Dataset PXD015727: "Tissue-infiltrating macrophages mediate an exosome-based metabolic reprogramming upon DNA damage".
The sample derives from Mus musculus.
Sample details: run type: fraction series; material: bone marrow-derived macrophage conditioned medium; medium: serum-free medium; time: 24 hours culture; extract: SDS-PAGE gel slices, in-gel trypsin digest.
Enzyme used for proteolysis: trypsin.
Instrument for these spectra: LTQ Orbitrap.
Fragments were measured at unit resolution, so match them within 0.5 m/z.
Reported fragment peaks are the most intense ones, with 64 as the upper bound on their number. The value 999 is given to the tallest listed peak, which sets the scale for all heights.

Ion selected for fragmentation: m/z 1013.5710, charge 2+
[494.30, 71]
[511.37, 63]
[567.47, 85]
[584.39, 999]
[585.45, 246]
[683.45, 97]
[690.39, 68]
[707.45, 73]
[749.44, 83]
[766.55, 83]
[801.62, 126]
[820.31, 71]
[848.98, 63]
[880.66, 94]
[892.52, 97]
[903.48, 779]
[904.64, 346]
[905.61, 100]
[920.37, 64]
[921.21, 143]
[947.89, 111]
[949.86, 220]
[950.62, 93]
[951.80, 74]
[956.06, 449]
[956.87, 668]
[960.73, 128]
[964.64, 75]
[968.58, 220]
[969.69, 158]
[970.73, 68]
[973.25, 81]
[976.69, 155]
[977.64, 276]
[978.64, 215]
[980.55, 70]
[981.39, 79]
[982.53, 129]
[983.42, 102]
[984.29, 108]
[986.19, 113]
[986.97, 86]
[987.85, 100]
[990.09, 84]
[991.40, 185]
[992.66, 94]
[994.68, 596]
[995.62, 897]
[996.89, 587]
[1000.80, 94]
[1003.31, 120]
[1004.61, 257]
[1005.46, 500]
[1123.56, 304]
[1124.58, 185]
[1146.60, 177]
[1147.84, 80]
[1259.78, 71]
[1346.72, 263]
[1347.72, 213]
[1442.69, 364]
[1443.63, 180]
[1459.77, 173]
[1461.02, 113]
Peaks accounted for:
y5+ 584.39
y6+ +V 683.45
y8+ +GY 903.48
y10+ +KD 1146.60
y11+ +L 1259.78
y12+ +S 1346.72
y13+ +I 1459.77
y17++ 920.37
y18++ +A 956.06
b11+ 1123.56
b14+ +GYV 1442.69
b8-H2O+ 749.44
a10+ 980.55
parent-H2O++ 1004.61
parent-NH3++ 1005.46
y5+ isotope 585.45
y8+ isotope 904.64
b11+ isotope 1124.58
y12+ isotope 1347.72
b14+ isotope 1443.63
Proposed sequence: DAGPLLISLKDGYVPPKSR
Probability: 99%
Modified residues: none; Theoretical neutral mass: 2025.1259 Da; Precursor error: +0.8 ppm; Cleavages seen: 9 of 18; From protein: Coronin-1A (Coro1a, O89053); Location: 384-402; Observed mass: 2025.127 Da